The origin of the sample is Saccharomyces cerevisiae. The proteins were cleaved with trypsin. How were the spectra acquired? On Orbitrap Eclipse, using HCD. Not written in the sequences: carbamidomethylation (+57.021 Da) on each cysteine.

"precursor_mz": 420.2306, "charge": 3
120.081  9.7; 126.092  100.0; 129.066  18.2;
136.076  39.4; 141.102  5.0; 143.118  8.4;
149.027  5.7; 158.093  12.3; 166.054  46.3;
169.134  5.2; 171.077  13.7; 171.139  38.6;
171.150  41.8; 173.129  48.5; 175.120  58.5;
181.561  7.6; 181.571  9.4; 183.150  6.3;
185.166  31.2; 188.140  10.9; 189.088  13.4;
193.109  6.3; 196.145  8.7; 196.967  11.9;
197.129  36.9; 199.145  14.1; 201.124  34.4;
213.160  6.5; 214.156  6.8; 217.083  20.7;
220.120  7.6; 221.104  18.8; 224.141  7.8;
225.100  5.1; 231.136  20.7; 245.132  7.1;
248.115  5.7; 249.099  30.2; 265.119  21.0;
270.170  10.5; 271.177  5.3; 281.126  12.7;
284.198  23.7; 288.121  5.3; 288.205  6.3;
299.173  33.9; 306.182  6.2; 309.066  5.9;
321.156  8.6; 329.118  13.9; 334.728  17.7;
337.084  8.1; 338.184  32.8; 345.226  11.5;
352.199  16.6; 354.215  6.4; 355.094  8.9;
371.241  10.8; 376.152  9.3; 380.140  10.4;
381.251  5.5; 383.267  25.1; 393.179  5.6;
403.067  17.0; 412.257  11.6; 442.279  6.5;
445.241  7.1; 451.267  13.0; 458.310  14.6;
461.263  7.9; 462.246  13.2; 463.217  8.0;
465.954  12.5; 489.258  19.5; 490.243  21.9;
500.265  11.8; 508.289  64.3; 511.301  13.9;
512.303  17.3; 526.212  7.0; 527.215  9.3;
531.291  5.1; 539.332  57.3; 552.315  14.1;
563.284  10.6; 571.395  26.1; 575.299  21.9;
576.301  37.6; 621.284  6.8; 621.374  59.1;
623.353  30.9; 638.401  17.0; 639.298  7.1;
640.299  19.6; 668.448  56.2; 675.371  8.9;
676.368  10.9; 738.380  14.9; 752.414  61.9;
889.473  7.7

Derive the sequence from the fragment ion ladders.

The precursor, m/z 420.2306 with charge state 3+, has neutral mass 1257.670 Da.

We read the y series from the C-terminus, starting from water plus a proton (19.018):
y1 175.120: +156.102 = R
y2 338.184: +163.064 = Y
y(n) 508.289: +170.105 = a mass that would fit A + V, or G + L/I
y(n) 621.374: +113.085 = L/I
y(n) 752.414: +131.040 = M
y(n) 889.473: +137.059 = H
MH+ - last y ion: 369.20 = unidentified residues

Putting the steps together: [gap 369.20]HML[gap 170.105]YR. This is not a full sequence. Mass does not tell L from I, so L stands for either.

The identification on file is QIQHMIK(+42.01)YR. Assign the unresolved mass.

QIQ weighs 369.201, for the gap of 369.20.
K(+42.01) weighs 170.106, for the gap of 170.105.
Calculated mass 1257.665 Da; observed 1257.670 Da.

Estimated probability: 0.99
Matched peaks: 126.092 = immonium K(ac)-NH3, 508.289 = y3, 752.414 = y5, 621.374 = y4, 175.120 = y1, 136.076 = immonium Y, 338.184 = y2, 490.243 = b4-NH3, 489.258 = b4-H2O, 352.199 = b3-H2O, 158.093 = y1-NH3, 321.156 = y2-NH3, 143.118 = immonium K(ac), 224.141 = b2-H2O, 889.473 = y6, 445.241 = y6^2, 245.132 = b4-H2O^2, 214.156 = a2, 621.284 = b5-NH3